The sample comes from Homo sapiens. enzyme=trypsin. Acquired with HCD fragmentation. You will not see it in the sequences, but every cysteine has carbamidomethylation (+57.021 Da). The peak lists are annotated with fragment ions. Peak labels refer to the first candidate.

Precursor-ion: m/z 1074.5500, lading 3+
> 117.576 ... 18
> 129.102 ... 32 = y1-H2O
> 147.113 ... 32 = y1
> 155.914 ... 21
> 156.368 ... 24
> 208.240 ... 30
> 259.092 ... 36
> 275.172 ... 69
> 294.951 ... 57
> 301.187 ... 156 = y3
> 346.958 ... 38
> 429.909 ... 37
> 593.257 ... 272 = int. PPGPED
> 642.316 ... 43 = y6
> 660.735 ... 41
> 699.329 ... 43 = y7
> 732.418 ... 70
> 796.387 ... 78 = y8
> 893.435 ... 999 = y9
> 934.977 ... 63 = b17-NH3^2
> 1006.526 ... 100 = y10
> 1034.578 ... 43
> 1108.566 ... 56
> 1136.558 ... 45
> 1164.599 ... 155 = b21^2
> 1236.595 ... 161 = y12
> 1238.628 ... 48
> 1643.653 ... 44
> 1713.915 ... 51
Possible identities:
* DKDEIKPQGFISLQGTQVTELPPGPEDPGK with an M+1 precursor - 0.70
* DKDEIKPQGFISLQ[Deamidated]GTQVTELPPGPEDPGK - 0.05
* DKDEIKPQ[Deamidated]GFISLQGTQVTELPPGPEDPGK - 0.05
* DKDEIKPQGFISLQGTQ[Deamidated]VTELPPGPEDPGK - 0.05
Protein: Rho GTPase-activating protein 22 (ARHGAP22, Q7Z5H3); Species: Homo sapiens